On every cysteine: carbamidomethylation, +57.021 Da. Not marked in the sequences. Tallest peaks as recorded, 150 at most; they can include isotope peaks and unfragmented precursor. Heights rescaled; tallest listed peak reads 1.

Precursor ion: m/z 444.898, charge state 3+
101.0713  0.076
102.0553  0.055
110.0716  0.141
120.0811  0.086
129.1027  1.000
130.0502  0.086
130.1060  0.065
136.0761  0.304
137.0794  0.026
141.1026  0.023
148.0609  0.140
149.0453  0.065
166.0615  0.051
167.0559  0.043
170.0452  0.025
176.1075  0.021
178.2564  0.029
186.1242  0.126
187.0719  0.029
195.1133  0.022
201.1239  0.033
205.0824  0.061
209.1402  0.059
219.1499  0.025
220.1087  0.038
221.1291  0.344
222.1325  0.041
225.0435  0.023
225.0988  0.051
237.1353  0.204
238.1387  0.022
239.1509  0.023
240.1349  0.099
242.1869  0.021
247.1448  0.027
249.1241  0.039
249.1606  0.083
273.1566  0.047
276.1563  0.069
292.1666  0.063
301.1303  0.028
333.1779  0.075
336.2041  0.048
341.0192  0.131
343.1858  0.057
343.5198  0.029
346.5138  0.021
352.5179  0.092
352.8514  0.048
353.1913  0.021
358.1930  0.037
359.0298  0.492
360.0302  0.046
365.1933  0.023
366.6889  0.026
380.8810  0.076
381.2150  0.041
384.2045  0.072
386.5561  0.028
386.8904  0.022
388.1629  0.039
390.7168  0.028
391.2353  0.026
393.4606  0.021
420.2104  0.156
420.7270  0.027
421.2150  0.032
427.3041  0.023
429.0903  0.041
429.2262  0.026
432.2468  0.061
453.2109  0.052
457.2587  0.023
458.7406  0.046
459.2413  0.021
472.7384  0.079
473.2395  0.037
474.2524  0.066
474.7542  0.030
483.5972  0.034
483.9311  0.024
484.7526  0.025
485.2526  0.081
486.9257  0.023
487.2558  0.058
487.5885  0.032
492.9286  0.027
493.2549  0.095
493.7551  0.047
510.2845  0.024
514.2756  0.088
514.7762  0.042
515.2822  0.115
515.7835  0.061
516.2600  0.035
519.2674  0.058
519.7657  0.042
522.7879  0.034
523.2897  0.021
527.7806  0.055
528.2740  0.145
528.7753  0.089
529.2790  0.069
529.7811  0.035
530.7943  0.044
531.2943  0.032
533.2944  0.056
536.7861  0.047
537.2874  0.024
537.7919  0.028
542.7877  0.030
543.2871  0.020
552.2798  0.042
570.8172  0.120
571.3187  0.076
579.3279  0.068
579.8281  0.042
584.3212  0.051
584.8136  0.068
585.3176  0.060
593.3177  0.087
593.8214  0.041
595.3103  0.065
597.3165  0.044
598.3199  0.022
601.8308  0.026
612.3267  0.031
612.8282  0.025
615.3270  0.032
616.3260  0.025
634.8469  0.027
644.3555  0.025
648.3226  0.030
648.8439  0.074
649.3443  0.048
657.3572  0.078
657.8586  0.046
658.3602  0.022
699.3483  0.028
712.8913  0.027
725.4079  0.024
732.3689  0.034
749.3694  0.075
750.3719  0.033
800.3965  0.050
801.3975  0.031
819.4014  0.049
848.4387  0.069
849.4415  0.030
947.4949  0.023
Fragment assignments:
148.0609,y1
276.1563,y2
333.1779,y3
420.2104,y4
533.2944,y5
648.3226,y6
749.3694,y7
848.4387,y8
493.2549,y9²⁺
542.7877,y10²⁺
249.1241,b2
485.2526,b4
584.3212,b5
343.1858,b6²⁺
800.3965,b7
593.3177,b11²⁺
130.0502,y1-H2O
515.2822,y5-H2O
221.1291,a2
457.2587,a4
273.1566,internal-SGK
336.2041,internal-VHV
384.2045,internal-FVH
453.2109,internal-HVTD
102.0553,immonium E
110.0716,immonium H
120.0811,immonium F
222.1325,a2 iso1
421.2150,y4 iso1
493.7551,y9²⁺ iso1
543.2871,y10²⁺ iso1
593.8214,b11²⁺ iso1
750.3719,y7 iso1
801.3975,b7 iso1
849.4415,y8 iso1
Match: TFVHVTDLSGKE [99%]
Mods: none
Formula: C59H93N15O20
Share of listed intensity explained: 27%
Bond coverage: 10 of 11
Source protein: Small ribosomal subunit protein uS11 (RPS14, P62263)
Protein positions: 40-51
Protein's organism: Homo sapiens
Specificity: one end was not made by the enzyme

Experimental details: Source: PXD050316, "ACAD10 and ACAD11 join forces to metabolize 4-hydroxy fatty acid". Taxon: Homo sapiens. The study examines how ACAD10 and ACAD11 metabolize 4-hydroxy fatty acids and how ACAD10 is internally cleaved during maturation. This dataset contains proteomic analysis of HA-tagged ACAD10 pulled down from HepG2 cells, used to map the internal cleavage site of ACAD10 by searching with trypsin or GluC (semi-specific) digestion settings. Recorded for this sample: material: cell lysate affinity pull-down; extract: anti-HA pull-down. Protein cleavage by Glu-C. Peptides were fragmented with HCD and the spectra were recorded on Orbitrap Fusion Lumos.